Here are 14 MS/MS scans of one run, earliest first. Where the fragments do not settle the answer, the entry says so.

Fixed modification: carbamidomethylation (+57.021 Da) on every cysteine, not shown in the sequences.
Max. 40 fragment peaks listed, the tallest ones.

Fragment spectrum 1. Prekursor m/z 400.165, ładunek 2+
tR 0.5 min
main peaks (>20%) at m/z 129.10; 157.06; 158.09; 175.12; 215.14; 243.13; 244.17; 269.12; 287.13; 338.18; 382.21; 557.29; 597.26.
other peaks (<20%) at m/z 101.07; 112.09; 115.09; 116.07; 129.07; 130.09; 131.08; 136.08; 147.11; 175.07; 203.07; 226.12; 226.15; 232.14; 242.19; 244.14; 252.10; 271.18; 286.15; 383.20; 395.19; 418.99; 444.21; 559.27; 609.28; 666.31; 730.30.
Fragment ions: none made
Putative IDs: not identified

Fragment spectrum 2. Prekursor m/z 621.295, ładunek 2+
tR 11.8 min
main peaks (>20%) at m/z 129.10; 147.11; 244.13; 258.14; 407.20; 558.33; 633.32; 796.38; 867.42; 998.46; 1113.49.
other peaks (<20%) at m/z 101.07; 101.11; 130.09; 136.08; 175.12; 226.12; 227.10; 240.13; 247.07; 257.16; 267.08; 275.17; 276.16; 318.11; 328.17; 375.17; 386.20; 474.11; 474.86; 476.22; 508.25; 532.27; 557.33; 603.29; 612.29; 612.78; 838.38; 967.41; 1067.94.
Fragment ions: 147.11 is y1 +K | 275.17 is y2 +Q | 532.27 is y4 +QE | 633.32 is y5 +T | 796.38 is y6 +Y | 867.42 is y7 +A | 998.46 is y8 +M | 1113.49 is y9 +D | 244.13 is b2 +KD | 375.17 is b3 +M | 838.38 is b7 | 967.41 is b8 +E | 129.10 is y1-H2O | 130.09 is y1-NH3 | 257.16 is y2-H2O | 258.14 is y2-NH3 | 386.20 is y3-H2O | 226.12 is b2-H2O | 227.10 is b2-NH3 | 101.11 is a1 | 612.29 is precursor-H2O++ | 612.78 is precursor-NH3++ | 247.07 is internal DM | 318.11 is internal DMA | 101.07 is Imm-Q | 136.08 is Imm-Y
Putative IDs:
  KDMAYTQEQK - 99%

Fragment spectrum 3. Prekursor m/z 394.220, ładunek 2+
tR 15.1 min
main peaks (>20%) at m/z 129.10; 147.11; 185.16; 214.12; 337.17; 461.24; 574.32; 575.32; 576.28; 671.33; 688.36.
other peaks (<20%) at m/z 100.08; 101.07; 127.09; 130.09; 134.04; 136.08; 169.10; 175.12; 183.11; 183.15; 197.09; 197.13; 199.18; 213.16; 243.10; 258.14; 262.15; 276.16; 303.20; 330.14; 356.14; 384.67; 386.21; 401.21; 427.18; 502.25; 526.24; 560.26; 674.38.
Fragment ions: 147.11 is y1 +K | 276.16 is y2 +E | 461.24 is y4 +GQ | 574.32 is y5 +L | 688.36 is y6 +N | 214.12 is b2 +VN | 129.10 is y1-H2O | 130.09 is y1-NH3 | 258.14 is y2-H2O | 671.33 is y6-NH3 | 197.09 is b2-NH3 | 101.07 is Imm-Q
Putative IDs:
  VNLGQEK - 95%

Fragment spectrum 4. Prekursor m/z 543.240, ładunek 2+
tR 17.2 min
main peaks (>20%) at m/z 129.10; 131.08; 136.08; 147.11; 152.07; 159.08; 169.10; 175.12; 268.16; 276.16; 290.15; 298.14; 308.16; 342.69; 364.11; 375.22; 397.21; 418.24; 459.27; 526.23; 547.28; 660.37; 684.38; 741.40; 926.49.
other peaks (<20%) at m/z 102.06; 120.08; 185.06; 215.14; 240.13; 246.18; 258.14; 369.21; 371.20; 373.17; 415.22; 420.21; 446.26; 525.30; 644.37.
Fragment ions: none made
Putative IDs: unknown

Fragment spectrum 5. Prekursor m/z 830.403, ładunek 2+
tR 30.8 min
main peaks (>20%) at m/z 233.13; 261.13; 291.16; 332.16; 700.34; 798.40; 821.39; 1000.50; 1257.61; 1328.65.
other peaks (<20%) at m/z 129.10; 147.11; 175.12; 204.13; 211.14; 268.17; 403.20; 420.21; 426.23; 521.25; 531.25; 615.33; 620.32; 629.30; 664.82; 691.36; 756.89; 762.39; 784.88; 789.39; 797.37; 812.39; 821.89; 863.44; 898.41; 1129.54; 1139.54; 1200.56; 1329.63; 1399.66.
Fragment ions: 147.11 is y1 +K | 204.13 is y2 +G | 291.16 is y3 +S | 420.21 is y4 +E | 521.25 is y5 +T | 620.32 is y6 +V | 691.36 is y7 +A | 762.39 is y8 +A | 863.44 is y9 +T | 1000.50 is y10 +H | 1129.54 is y11 +E | 1200.56 is y12 +A | 1257.61 is y13 +G | 629.30 is y13++ | 1328.65 is y14 +A | 664.82 is y14++ | 1399.66 is y15 +A | 700.34 is y15++ | 756.89 is y16++ +L | 261.13 is b2 +M(ox)L | 332.16 is b3 +A | 403.20 is b4 +A | 531.25 is b6 +GA | 797.37 is b8 +EH | 898.41 is b9 +T | 1139.54 is b12 +AAV | 129.10 is y1-H2O | 268.17 is b3-CH4SO | 233.13 is a2 | 798.40 is precursor-CH4SO++ | 821.39 is precursor-H2O++ | 821.89 is precursor-NH3++
Putative IDs:
  M(ox)LAAGAEHTAAVTESGK - 99%

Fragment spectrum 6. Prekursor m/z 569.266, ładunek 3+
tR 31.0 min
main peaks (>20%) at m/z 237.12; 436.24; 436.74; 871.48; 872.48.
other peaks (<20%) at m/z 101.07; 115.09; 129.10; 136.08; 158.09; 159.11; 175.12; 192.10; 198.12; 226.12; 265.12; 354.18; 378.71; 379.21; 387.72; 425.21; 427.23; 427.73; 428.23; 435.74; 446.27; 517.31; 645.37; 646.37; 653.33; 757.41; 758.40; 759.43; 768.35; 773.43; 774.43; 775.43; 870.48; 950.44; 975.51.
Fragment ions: none made
Putative IDs: unknown
Part of the spectrum fits: TYPQQAGTIR (2+, m/z 567.80): 175.12 is y1 | 265.12 is b2 | 446.27 is y4 | 517.31 is y5 | 645.37 is y6 | 773.43 is y7 | 870.48 is y8

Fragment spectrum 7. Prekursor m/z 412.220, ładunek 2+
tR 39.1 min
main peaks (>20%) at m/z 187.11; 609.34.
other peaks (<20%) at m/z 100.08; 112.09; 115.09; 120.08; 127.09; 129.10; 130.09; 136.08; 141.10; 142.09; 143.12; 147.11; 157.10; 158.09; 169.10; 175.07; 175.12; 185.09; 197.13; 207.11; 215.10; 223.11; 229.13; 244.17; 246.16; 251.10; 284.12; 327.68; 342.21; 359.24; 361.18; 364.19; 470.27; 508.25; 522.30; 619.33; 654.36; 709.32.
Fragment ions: 175.12 is y1 +R | 246.16 is y2 +A | 359.24 is y3 +L | 522.30 is y4 +Y | 609.34 is y5 +S | 215.10 is b2 +DV | 158.09 is y1-NH3 | 229.13 is y2-NH3 | 342.21 is y3-NH3 | 284.12 is b3-H2O | 187.11 is a2 | 223.11 is internal SY-CO | 251.10 is internal SY | 364.19 is internal SYL | 112.09 is Imm-R-NH3 | 136.08 is Imm-Y
Putative IDs:
  DVSYLAR - 95%

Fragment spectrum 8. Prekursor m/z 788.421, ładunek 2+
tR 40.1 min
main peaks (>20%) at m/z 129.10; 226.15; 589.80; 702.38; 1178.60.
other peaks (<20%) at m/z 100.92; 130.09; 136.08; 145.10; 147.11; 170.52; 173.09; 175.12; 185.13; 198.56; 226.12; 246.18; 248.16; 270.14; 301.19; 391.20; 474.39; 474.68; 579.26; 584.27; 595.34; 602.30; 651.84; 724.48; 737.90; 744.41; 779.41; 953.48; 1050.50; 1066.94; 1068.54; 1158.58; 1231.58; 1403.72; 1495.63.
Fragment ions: 147.11 is y1 +K | 246.18 is y2 +V | 595.34 is y5 +SYV | 953.48 is y9 | 1178.60 is y11 +PQ | 589.80 is y11++ | 702.38 is y13++ +PK | 737.90 is y14++ +A | 173.09 is b2 +TA | 270.14 is b3 +P | 1068.54 is b11 | 1231.58 is b12 +Y | 129.10 is y1-H2O | 130.09 is y1-NH3 | 145.10 is a2 | 779.41 is precursor-H2O++ | 226.12 is internal PQ | 226.15 is internal PK | 584.27 is internal PQSGVD | 136.08 is Imm-Y
Putative IDs:
  TAPKPQSGVDSYVVK - 99%

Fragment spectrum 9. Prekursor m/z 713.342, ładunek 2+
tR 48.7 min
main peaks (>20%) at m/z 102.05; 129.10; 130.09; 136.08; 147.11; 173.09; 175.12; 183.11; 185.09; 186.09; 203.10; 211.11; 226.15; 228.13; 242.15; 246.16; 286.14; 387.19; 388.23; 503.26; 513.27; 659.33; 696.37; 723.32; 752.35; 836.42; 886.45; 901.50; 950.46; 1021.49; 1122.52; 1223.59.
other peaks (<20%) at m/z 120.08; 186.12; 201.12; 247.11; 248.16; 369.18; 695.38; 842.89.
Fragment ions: 175.12 is y1 +R | 246.16 is y2 +A | 723.32 is y6 | 836.42 is y7 +L | 950.46 is y8 +N | 1021.49 is y9 +A | 1223.59 is y11 +TT | 203.10 is b2 +TT | 659.33 is y6-CH4SO | 886.45 is y8-CH4SO | 185.09 is b2-H2O | 286.14 is b3-H2O | 387.19 is b4-H2O
Putative IDs:
  TTTTANLGM(ox)CLAR - 99%

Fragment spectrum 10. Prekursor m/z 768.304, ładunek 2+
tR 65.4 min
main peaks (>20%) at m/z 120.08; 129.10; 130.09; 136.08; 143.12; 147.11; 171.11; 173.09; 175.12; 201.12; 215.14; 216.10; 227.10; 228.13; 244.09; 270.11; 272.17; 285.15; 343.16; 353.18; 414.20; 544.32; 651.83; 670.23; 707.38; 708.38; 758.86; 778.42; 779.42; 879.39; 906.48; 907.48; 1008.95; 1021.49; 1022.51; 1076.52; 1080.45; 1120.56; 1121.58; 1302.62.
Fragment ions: none made
Putative IDs: unassigned

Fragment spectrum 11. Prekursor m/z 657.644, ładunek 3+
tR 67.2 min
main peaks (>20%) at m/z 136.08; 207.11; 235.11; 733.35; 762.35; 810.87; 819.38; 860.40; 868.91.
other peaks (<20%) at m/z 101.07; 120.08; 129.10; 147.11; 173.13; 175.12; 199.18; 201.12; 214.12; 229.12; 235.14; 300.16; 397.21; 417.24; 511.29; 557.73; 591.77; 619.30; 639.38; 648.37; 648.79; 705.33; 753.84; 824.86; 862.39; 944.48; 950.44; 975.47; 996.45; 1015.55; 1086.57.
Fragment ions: none made
Putative IDs: unassigned

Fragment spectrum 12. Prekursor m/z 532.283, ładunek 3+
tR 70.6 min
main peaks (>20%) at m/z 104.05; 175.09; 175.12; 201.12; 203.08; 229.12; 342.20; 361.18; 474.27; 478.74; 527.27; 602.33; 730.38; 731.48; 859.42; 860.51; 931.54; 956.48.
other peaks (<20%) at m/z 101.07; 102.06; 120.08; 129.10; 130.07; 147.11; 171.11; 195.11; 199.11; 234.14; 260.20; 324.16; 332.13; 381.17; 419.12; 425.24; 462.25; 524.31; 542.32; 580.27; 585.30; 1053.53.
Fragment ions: 175.12 is y1 +R | 361.18 is y3 +GE | 474.27 is y4 +I | 602.33 is y5 +Q | 730.38 is y7 +GA | 859.42 is y8 +E | 956.48 is y9 +P | 478.74 is y9++ | 1053.53 is y10 +P | 527.27 is y10++ | 229.12 is b2 +VE | 342.20 is b3 +L | 542.32 is b5 +VT | 585.30 is y5-NH3 | 524.31 is b5-H2O | 201.12 is a2 | 171.11 is internal IG | 195.11 is internal PP | 199.11 is internal TP | 324.16 is internal PPE | 381.17 is internal PPEG | 580.27 is internal PPEGAQ | 101.07 is Imm-Q | 102.06 is Imm-E
Putative IDs:
  VELVTPPEGAQIGER - 90%

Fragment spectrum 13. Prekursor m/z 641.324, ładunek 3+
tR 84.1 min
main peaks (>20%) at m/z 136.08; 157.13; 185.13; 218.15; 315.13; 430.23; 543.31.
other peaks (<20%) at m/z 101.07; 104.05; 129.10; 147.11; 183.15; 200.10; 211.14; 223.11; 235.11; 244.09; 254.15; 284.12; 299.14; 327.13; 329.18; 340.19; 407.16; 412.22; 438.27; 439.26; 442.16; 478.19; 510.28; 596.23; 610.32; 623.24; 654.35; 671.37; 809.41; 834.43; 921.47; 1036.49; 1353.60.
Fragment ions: 147.11 is y1 +K | 218.15 is y2 +A | 430.23 is y4 +PD | 543.31 is y5 +L | 671.37 is y6 +Q | 834.43 is y7 +Y | 921.47 is y8 +S | 1036.49 is y9 +D | 1353.60 is y12 +GEM | 185.13 is b2 +AI | 129.10 is y1-H2O | 412.22 is y4-H2O | 654.35 is y6-NH3 | 438.27 is b5-H2O | 157.13 is a2 | 183.15 is internal LP-CO | 211.14 is internal LP | 284.12 is internal PDA | 329.18 is internal GTIG | 101.07 is Imm-Q | 104.05 is Imm-M | 136.08 is Imm-Y
Putative IDs:
  AIIGTIGEMDSYQLPDAK - 99%

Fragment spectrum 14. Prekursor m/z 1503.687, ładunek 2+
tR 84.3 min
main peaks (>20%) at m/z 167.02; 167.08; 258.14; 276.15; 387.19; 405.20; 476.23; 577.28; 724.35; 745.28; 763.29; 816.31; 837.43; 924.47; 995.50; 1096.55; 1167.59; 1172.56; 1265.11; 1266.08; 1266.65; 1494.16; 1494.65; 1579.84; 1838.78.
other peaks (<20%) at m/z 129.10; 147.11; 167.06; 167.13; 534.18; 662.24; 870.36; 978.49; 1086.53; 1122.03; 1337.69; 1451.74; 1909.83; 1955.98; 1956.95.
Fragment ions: none made
Putative IDs: not identified

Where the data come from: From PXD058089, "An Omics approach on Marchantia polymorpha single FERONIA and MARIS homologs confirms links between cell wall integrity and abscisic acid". The sample originates from Marchantia polymorpha. Enzyme: trypsin. Instrument used: Q Exactive Plus. Fragmentation used: HCD.